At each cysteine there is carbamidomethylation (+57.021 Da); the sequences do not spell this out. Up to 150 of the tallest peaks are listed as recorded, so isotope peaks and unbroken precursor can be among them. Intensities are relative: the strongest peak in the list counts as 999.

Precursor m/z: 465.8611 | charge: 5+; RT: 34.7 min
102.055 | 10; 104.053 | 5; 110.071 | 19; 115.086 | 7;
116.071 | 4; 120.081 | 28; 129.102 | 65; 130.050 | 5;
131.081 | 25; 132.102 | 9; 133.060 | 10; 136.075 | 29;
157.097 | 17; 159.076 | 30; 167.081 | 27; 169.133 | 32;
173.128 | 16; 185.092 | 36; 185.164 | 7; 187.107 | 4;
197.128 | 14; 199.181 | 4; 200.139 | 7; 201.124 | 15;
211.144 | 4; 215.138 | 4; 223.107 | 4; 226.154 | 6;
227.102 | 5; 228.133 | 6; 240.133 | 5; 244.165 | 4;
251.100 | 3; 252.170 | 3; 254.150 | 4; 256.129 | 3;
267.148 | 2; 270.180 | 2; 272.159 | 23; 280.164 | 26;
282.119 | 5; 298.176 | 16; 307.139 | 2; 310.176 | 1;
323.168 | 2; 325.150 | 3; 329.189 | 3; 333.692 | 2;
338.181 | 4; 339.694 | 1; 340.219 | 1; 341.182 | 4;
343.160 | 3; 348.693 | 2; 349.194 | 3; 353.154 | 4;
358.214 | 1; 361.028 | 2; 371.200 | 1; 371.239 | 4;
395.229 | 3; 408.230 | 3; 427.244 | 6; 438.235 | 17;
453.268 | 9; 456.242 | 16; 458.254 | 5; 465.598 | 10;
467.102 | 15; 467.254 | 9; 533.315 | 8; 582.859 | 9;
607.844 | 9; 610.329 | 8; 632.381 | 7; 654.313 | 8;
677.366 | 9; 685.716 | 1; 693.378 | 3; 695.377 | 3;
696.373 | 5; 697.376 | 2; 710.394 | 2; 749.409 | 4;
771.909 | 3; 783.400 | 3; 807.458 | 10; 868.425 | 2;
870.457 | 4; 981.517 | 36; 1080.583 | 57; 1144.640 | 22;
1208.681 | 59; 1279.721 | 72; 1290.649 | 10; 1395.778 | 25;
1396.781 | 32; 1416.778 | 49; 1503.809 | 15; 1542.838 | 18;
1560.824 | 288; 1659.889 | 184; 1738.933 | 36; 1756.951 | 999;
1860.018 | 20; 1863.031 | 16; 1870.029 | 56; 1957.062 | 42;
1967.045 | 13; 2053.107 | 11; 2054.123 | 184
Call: SALPSLPVGSHAKVSSPQPRGPR
Estimated confidence: 0.99
Modified residues: none | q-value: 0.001 | From protein: Gastric inhibitory polypeptide (GIP, P09681) | Taxon: Homo sapiens | Stretches of unproven order: S1-A2, Q18-R20, P22-R23
Ion assignments:
329.19,y3
710.39,y6
807.46,y7
981.52,y9
1080.58,y10
1208.68,y11
1279.72,y12
427.24,y12^3
1416.78,y13
1503.81,y14
1560.82,y15
1659.89,y16
1756.95,y17
1870.03,y18
1957.06,y19
159.08,b2
272.16,b3
456.24,b5
2054.12,b21
693.38,y6-NH3
771.91,y15-H2O^2
1738.93,y17-H2O
870.46,y17-NH3^2
254.15,b3-H2O
438.24,b5-H2O
131.08,a2
244.17,a3
129.10,int. VG-CO
157.10,int. VG
167.08,int. PS-H2O
169.13,int. PV-CO
173.13,int. SL-CO
185.09,int. PS
187.11,int. VS
197.13,int. PV
200.14,int. AK
201.12,int. SL
211.14,int. LP
280.16,int. LPS-H2O
282.12,int. GSH
298.18,int. LPS
323.17,int. PQP
341.18,int. PVGS
353.15,int. GSHA
395.23,int. PSLP
110.07,H immonium

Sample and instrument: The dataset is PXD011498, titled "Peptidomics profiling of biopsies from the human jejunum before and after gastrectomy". The sample under study is from Homo sapiens. Experimental condition: material: jejunum biopsy tissue; extract: peptides, guanidine HCl homogenate, acetonitrile precipitation, HLB solid phase extraction, reduced and alkylated. Protease: none. For these measurements the instrument was Q Exactive.